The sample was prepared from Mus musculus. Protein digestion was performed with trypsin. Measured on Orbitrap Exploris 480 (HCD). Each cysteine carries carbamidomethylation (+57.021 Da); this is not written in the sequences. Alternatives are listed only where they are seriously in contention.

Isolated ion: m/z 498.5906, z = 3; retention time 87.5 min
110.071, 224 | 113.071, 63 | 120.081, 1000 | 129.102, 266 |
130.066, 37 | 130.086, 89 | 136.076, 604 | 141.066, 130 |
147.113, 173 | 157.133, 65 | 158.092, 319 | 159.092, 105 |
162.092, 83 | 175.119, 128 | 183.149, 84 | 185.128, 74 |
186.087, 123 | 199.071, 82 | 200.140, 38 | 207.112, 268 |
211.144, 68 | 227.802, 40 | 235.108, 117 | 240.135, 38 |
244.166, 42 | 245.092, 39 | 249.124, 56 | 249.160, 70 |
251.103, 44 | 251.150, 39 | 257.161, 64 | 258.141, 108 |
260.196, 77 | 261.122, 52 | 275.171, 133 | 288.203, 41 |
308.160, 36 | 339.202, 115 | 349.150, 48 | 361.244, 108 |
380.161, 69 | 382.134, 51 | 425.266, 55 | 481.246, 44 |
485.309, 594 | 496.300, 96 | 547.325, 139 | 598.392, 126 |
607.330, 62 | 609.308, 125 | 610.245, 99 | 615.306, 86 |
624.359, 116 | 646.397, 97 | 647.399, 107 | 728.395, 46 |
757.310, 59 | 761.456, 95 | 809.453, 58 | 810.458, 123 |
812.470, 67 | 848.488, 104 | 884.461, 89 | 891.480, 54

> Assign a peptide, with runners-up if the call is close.
DEHLDFIQAHLR
Confidence: 90%

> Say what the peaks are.
y1+ (175.119), y2+ (288.203), y3+ (425.266), y4+ (496.300), y5+ (624.359), b3+ (382.134), b5+ (610.245), b6+ (757.310), y1-NH3+ (158.092), y5-NH3+ (607.330), immonium H (110.071), immonium F (120.081)
Likely co-fragmented peptide: NAYVWTLK [z=2] - y1+ (147.113), b2+ (186.087), y2+ (260.196), b3+ (349.150), y3+ (361.244), y4+ (547.325), y5+ (646.397), y6+ (809.453)